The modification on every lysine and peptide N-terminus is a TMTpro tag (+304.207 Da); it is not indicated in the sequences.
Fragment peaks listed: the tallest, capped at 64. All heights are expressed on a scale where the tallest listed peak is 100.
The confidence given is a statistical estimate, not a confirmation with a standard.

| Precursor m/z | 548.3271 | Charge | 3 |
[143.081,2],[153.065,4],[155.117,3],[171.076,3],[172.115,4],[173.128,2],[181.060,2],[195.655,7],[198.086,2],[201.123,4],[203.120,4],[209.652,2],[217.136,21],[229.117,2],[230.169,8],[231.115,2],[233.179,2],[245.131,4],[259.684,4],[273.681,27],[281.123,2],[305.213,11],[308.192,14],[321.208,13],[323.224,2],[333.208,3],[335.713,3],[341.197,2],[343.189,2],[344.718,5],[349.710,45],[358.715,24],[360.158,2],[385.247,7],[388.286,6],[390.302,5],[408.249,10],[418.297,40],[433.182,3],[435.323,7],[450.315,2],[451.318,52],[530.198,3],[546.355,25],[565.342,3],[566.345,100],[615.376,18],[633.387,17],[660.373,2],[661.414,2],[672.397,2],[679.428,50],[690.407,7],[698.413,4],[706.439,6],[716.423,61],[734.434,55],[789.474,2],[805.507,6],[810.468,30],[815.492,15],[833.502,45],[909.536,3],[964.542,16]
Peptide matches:
  IQSTVMLDK (0.99)
Modifications: only the fixed ones; Calculated monoisotopic mass: 1641.9621 Da; Error: -1.6 ppm; Explained intensity: 71%; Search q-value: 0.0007; Protein match: Signal transducer and activator of transcription 1-alpha/beta (STAT1, P42224); Location: 130-138; Protein's organism: Homo sapiens; Measured neutral mass: 1641.959 Da
Marked peaks:
[143.081,2] ?,[153.065,4] ?,[155.117,3] ?,[171.076,3] ?,[172.115,4] ?,[173.128,2] internal TV-CO,[181.060,2] ?,[195.655,7] ?,[198.086,2] ?,[201.123,4] internal TV,[203.120,4] internal VM-CO,[209.652,2] ?,[217.136,21] internal ML-CO,[229.117,2] internal LD,[230.169,8] ?,[231.115,2] internal VM,[233.179,2] ?,[245.131,4] internal ML,[259.684,4] ?,[273.681,27] ?,[281.123,2] ?,[305.213,11] intact tag,[308.192,14] ?,[321.208,13] ?,[323.224,2] ?,[333.208,3] ?,[335.713,3] ?,[341.197,2] ?,[343.189,2] ?,[344.718,5] ?,[349.710,45] ?,[358.715,24] ?,[360.158,2] internal MLD,[385.247,7] ?,[388.286,6] ?,[390.302,5] a_1+,[408.249,10] ?,[418.297,40] b_1+,[433.182,3] ?,[435.323,7] ?,[450.315,2] ?,[451.318,52] y_1+,[530.198,3] ?,[546.355,25] b_2+,[565.342,3] ?,[566.345,100] y_2+,[615.376,18] b_3-H2O+,[633.387,17] b_3+,[660.373,2] ?,[661.414,2] y_3-H2O+,[672.397,2] ?,[679.428,50] y_3+,[690.407,7] ?,[698.413,4] ?,[706.439,6] a_4+,[716.423,61] b_4-H2O+,[734.434,55] b_4+,[789.474,2] ?,[805.507,6] a_5+,[810.468,30] y_4+,[815.492,15] b_5-H2O+,[833.502,45] b_5+,[909.536,3] y_5+,[964.542,16] b_6+

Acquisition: Sample origin: Homo sapiens. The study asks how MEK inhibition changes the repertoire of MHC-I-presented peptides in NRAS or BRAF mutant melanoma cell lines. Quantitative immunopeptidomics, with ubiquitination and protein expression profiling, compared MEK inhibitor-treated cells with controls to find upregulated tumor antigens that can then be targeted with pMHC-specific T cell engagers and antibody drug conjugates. Recorded for this sample: strain: SK-MEL-28; material: melanoma cells. Proteins were cut into peptides with trypsin. The peptide ions were fragmented by HCD; the mass spectrometer was Orbitrap Exploris 480.